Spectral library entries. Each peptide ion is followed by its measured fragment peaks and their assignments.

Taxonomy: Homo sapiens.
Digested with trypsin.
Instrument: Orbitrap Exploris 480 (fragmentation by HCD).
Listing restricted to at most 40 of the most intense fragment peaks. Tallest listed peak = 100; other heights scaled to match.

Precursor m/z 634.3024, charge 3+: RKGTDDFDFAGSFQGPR
120.081	100	immonium F
129.102	20	?
136.076	13	?
147.113	6	?
173.129	5	?
175.119	7	y1
191.119	4	?
228.479	16	?
235.108	13	internal SF
263.103	6	internal DF
267.110	5	?
310.176	5	?
312.167	6	y3-NH3
329.194	12	y3
337.165	5	b6^2
388.191	6	?
396.703	11	?
410.702	5	b7^2
440.224	4	y4-NH3
457.251	9	y4
459.211	4	b8-H2O^2
468.214	30	b8^2
518.747	5	?
519.235	8	?
527.749	5	?
541.749	5	b9^2
558.298	7	b5
604.321	11	y5
673.328	16	b6
691.353	13	y6
731.354	4	y7-NH3
748.374	83	y7
819.410	45	y8
885.449	7	?
886.465	6	?
917.405	7	b8-H2O
935.421	36	b8
966.480	14	y9
1006.452	6	?
1081.506	7	y10
Est. probability: 99%

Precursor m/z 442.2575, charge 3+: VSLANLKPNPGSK
120.081	21	?
129.102	100	y1-H2O
130.086	16	y1-NH3
136.075	70	?
141.102	7	?
147.113	19	y1
157.134	8	?
159.113	30	a2
173.128	64	?
175.119	17	?
183.149	20	?
186.087	21	?
187.108	16	b2
192.101	42	?
200.140	10	?
201.123	40	?
228.480	22	?
234.145	10	y2
237.123	33	?
272.160	7	internal SLA
282.181	9	b3-H2O
299.170	17	internal LAN
386.203	10	internal SLAN
388.217	48	y4
477.771	13	y9^2
480.252	19	?
499.282	15	?
504.261	9	?
513.291	30	y10^2
536.794	26	?
569.832	15	y11^2
599.313	87	y6
600.305	37	?
601.316	9	?
613.347	23	y12^2
727.411	32	y7
787.407	11	?
840.492	11	y8
954.545	12	y9
1025.576	11	y10
Est. probability: 99%

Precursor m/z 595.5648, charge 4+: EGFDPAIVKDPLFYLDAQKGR
120.081	100	immonium F
129.102	28	?
136.076	29	immonium Y
141.102	9	internal PA-CO
157.134	6	?
169.061	9	b2-H2O
169.097	17	internal PA
175.120	6	y1
183.149	9	internal PL-CO
199.180	23	?
211.144	6	internal PL
227.176	8	?
228.477	11	?
282.181	11	internal PAI
283.145	8	?
284.122	6	internal DPA
288.135	9	?
316.128	7	b3-H2O
385.152	6	?
394.225	9	y7^2
431.153	8	b4-H2O
475.756	11	y8^2
488.293	7	y4
528.206	6	b5-H2O
549.290	16	y9^2
559.331	18	y5
606.356	6	?
624.376	7	?
644.367	9	y17^3
654.359	19	y11^2
674.357	33	y6
711.871	8	y12^2
775.920	10	y13^2
787.440	28	y7
825.452	6	y14^2
825.952	7	y14^2 13C
902.523	7	?
950.504	22	y8
1097.578	15	y9
1307.706	8	y11
Est. probability: 99%